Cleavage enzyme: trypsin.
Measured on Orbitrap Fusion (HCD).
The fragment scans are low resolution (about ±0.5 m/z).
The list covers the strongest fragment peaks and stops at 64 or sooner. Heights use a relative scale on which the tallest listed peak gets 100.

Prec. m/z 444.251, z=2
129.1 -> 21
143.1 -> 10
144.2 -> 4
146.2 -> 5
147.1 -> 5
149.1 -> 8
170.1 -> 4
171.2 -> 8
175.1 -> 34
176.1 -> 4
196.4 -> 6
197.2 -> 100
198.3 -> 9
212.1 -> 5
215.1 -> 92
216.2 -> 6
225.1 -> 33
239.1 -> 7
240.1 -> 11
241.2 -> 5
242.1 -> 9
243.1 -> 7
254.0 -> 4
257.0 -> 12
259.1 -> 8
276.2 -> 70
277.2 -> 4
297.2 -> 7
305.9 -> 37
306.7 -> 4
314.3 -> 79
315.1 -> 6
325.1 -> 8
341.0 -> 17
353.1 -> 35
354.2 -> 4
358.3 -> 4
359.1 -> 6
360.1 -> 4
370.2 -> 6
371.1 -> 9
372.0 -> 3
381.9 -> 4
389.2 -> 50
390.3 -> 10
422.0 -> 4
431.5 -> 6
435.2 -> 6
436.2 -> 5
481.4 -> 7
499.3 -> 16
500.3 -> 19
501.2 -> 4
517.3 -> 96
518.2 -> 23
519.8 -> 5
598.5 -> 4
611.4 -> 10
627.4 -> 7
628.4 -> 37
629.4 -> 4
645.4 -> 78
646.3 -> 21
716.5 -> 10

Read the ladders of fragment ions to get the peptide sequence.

Precursor neutral mass is 886.487 Da (m/z 444.251, charge state 2+).

y ladder, starting at 19.018 for water plus a proton, read from the C-terminus:
y1 175.1: +156.1 = R
y2 276.2: +101.1 = T
y3 389.2: +113.0 = L/I
y4 517.3: +128.1 = K/Q
y5 645.4: +128.1 = K/Q
Remaining mass between the last y ion and MH+: 242.1 = a mass that would fit E + L/I, or K/Q + N

b ladder as read from the N-terminus, with a proton (1.007) as the base:
b? 371.1: +370.1 = a gap (residues unknown)
b? 499.3: +128.2 = K/Q
Remainder from the last b ion to MH+ minus water: 370.2 = a gap (residues unknown)

Together the steps give [242.1](K/Q)(K/Q)LTR, with each open stretch written as its mass. L stands for leucine or isoleucine, which have the same mass.

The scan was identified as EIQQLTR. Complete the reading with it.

242.1: EI, 242.127 by calculation
Whole peptide: calculated 886.487 Da, measured 886.487.

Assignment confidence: 99%
What each peak is: [(175.1, "y1"), (276.2, "y2"), (389.2, "y3"), (517.3, "y4"), (645.4, "y5"), (371.1, "b3"), (499.3, "b4"), (500.3, "y4-NH3"), (627.4, "y5-H2O"), (225.1, "b2-H2O"), (353.1, "b3-H2O"), (215.1, "a2"), (390.3, "y3 iso1"), (501.2, "y4-NH3 iso1"), (518.2, "y4 iso1"), (646.3, "y5 iso1")]